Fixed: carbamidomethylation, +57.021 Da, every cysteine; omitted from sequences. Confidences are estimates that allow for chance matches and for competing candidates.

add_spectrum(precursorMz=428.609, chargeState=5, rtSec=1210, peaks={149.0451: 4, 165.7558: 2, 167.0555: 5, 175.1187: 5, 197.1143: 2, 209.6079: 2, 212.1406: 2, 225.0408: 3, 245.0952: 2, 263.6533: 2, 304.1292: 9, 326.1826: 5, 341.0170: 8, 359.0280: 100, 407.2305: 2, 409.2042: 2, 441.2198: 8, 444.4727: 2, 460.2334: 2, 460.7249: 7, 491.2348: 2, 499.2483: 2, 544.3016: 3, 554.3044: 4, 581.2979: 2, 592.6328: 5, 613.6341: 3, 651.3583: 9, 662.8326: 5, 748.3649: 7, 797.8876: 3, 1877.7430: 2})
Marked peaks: y5 (651.3583), y3 (441.2198), y12++ (748.3649), y10++ (662.8326), y1 (175.1187), y5++ (326.1826), y4 (554.3044), y15+++ (613.6341), y9++ (581.2979), y12+++ (499.2483), int. GNYR (491.2348)
Best match: DGKPM(ox)VGNYRPPCPLHER
Match probability: 99%
PTMs: oxidation on M5 | Molecular formula: C91H143N29O27S2 | Intensity explained: 24% | Backbone bonds with an ion: 8 of 17 | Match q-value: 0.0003 | From protein: carbonic anhydrase (pdam_00018578, A0A3M6UW47) | Residues the ladder does not order: D1-K3, P4-V6, G7-N8, R10-C13, H16-E17

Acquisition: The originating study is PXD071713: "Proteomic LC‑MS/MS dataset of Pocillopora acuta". The material is from Pocillopora acuta. Sample conditions: material: whole larvae (pool of 10); time: stage 4 settler. The protease here was trypsin. Spectra were recorded on Q Exactive HF using HCD fragmentation.